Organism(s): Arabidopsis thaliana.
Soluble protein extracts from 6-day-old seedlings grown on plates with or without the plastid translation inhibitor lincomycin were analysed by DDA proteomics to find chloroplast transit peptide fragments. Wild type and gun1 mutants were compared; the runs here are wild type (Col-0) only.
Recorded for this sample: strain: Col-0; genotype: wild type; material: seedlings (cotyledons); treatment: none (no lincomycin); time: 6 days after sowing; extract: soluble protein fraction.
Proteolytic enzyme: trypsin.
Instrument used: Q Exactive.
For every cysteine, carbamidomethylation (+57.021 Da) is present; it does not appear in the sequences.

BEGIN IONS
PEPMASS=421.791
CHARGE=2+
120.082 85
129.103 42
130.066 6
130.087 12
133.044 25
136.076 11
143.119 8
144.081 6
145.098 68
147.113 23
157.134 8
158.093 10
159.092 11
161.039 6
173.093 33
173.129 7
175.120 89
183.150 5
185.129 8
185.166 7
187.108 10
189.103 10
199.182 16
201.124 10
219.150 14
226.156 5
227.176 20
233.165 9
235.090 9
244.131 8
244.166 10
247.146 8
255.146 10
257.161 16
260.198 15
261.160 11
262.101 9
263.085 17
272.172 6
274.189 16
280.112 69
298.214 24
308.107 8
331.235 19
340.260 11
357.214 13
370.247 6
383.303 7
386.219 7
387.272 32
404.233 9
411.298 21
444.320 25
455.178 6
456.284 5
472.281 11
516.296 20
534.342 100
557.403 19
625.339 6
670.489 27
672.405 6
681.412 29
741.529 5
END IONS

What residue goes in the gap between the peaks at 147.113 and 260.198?
For a gap of 113.085, the match is leucine or isoleucine (L/I), with residue mass 113.084.

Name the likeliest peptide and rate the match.
* TALIIAIK [secure]

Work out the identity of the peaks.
[(147.113, "y1"), (260.198, "y2"), (331.235, "y3"), (444.320, "y4"), (557.403, "y5"), (670.489, "y6"), (741.529, "y7"), (173.093, "b2"), (129.103, "y1-18"), (130.087, "y1-17"), (145.098, "a2"), (298.214, "internal-ALI"), (340.260, "internal-LII"), (411.298, "internal-ALII")]

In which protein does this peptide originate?
Mechanosensitive ion channel protein 9 (MSL9, Q84M97), residues 712 to 719; the same sequence is also encoded elsewhere (other genes: 3).

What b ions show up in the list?
b2.

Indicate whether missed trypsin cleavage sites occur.
None present.